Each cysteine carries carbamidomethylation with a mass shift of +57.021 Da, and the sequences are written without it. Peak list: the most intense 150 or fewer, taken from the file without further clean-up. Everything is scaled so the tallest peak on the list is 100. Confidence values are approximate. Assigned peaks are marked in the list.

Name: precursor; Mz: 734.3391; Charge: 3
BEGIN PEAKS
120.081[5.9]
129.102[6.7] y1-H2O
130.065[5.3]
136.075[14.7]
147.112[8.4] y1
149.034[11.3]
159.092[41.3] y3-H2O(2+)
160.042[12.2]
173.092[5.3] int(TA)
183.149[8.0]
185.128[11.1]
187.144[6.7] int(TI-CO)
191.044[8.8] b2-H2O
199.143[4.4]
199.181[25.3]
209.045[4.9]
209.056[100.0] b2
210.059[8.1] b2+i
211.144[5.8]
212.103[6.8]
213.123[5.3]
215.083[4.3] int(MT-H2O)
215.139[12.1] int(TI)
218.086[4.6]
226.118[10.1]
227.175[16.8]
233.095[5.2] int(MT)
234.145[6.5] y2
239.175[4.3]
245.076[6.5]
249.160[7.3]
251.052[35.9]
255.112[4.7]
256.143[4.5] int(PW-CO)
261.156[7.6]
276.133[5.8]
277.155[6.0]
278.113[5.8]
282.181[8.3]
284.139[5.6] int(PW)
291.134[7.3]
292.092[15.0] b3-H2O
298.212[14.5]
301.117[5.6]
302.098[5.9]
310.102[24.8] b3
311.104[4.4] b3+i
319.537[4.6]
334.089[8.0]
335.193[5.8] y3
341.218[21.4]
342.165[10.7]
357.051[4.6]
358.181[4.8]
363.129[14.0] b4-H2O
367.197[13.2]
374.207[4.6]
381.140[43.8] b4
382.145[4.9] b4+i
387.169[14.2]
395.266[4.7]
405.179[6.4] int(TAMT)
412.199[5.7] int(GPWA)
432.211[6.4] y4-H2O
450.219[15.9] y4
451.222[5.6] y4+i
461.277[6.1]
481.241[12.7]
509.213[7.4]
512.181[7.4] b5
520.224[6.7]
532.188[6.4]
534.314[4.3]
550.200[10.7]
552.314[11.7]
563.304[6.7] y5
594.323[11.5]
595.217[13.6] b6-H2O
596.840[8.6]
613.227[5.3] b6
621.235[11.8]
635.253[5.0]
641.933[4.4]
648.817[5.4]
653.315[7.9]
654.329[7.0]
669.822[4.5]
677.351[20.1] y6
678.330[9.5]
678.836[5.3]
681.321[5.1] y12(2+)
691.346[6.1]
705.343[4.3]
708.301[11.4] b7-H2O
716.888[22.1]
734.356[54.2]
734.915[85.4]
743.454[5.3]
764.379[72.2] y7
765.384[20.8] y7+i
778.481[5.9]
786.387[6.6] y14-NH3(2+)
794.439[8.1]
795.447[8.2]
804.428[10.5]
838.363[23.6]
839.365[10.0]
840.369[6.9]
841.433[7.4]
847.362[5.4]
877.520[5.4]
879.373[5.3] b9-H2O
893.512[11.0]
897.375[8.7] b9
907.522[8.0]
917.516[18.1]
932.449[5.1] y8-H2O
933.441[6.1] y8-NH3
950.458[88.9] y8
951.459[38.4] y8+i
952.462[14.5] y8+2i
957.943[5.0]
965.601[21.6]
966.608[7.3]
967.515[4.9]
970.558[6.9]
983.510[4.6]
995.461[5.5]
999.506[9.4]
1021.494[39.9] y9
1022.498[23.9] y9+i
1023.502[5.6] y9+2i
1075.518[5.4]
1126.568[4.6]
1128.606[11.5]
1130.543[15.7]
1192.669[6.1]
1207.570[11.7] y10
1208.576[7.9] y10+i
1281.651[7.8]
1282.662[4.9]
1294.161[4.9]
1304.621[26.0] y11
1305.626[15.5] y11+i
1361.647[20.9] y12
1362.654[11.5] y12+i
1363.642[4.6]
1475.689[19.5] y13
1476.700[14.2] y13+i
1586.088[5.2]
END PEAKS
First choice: GETAMTINGPWAWSNIDTSK, carrying a sodium ion in place of a proton (+21.982 Da) at an undetermined site (good)
Source protein: Maltose/maltodextrin-binding periplasmic protein (malE, P0AEX9)
Residues: 246-265
Measured neutral mass: 2199.995 Da

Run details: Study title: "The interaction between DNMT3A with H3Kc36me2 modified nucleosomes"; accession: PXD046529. Organism of origin: Homo sapiens. Recorded for this sample: material: recombinant DNMT3A1 (1-427) in complex with H3Kc36me2 nucleosomes; treatment: EDC/sulfo-NHS cross-linking; extract: gel bands above DNMT3A1 1-427, tryptic digest. Enzymatic digestion was performed using trypsin. The peptides were measured on Orbitrap Fusion Lumos.